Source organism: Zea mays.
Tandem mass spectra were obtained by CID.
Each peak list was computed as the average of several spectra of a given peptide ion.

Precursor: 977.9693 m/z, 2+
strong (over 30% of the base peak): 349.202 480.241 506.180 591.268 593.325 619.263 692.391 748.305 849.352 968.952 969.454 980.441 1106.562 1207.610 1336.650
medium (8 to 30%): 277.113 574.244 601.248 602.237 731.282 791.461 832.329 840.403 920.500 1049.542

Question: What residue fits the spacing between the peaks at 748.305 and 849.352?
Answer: A gap of 101.047 fits threonine (T), residue mass 101.048.

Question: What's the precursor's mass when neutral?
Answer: 1953.924 Da, from (m/z − 1.00728) × 2.

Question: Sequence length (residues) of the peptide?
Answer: It contains 17 residues.

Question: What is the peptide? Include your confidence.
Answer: FENDIETGEEVVLMTTK
Estimated confidence: very high, 99%

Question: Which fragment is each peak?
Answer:
b_2: 277.113
y_3: 349.202
y_4: 480.241
b_4: 506.180
a_5: 591.268
y_5: 593.325
b_5-H2O: 601.248
b_5-NH3: 602.237
b_5: 619.263
y_6: 692.391
b_6-NH3: 731.282
b_6: 748.305
y_7: 791.461
b_7-NH3: 832.329
b_7: 849.352
y_8: 920.500
parent-H2O++: 968.952
parent-NH3++: 969.454
y_9: 1049.542
y_10: 1106.562
y_11: 1207.610
y_12: 1336.650

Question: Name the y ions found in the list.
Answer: y3, y4, y5, y6, y7, y8, y9, y10, y11 and y12.

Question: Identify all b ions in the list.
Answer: b2, b4, b5, b6 and b7.

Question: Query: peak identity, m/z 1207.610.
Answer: mz=1207.610; ion=y_11; description=the last 11 residues (TGEEVVLMTTK), charge 1+